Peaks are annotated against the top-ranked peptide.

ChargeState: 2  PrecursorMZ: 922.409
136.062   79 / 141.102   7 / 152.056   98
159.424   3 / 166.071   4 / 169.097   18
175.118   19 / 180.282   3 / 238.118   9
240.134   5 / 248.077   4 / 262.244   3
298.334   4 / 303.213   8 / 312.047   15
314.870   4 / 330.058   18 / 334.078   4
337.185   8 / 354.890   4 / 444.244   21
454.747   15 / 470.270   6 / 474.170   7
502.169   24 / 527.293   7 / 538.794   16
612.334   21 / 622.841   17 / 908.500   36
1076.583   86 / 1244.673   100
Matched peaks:
mz,ion
175.118,y1
470.270,y4
527.293,y5
908.500,y10
454.747,y10 2+
1076.583,y12
538.794,y12 2+
1244.673,y14
622.841,y14 2+
334.078,b3-H3PO4
502.169,b5-H3PO4
141.102,internal PA-CO
169.097,internal PA
240.134,internal APA
337.185,internal PAPA
ID: S(ph)PS(ph)PAPAPAPAAAAGPPTR
Certainty: probable, 90%
Modified residues: phosphorylation on S1 and phosphorylation on S3 | Elemental formula: C74H120N22O29P2 | Theoretical neutral mass: 1842.8067 Da | Matched intensity: 55% | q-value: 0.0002 | Species: Homo sapiens

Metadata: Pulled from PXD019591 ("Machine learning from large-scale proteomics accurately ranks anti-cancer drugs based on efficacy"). Origin (species): Homo sapiens. Conditions of this sample: material: cancer cell line. Enzyme used for proteolysis: trypsin. Data were collected on Q Exactive Plus.